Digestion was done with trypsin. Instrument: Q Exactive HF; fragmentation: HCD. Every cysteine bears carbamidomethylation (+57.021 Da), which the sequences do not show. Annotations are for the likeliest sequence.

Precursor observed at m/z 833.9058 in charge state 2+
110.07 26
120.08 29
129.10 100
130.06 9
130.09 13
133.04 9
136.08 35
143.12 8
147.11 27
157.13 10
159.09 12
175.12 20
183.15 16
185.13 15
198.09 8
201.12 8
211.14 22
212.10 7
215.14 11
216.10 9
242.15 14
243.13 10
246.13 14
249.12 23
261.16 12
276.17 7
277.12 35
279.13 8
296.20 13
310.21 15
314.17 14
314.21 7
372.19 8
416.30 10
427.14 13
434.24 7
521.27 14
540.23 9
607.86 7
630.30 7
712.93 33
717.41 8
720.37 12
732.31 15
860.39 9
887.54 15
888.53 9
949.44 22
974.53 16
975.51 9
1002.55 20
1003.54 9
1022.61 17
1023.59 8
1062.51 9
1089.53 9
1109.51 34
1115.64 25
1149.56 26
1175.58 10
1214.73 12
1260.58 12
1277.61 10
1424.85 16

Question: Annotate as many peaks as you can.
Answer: 147.11 -> y1 | 434.24 -> y3 | 521.27 -> y4 | 720.37 -> y6 | 949.44 -> y8 | 1062.51 -> y9 | 1149.56 -> y10 | 1277.61 -> y11 | 277.12 -> b2 | 129.10 -> y1-H2O | 130.09 -> y1-NH3 | 1260.58 -> y11-NH3 | 630.30 -> y11-H2O++ | 372.19 -> b3-H2O | 249.12 -> a2 | 120.08 -> immonium F | 159.09 -> immonium W

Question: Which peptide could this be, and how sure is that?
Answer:
* EFIQSINDAQSTWK | very high

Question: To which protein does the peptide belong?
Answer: Cathepsin B (GEV33_012820, A0A8J6H9N3), residues 1003 to 1016; the same sequence is also encoded elsewhere (other genes: 1).

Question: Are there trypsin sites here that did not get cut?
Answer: There are none.

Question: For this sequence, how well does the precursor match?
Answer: The error is -1.7 ppm relative to the theoretical m/z of 833.9072.

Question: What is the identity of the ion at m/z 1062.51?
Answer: At m/z 1062.51: y9, corresponding to the last 9 residues (INDAQSTWK), charge 1+.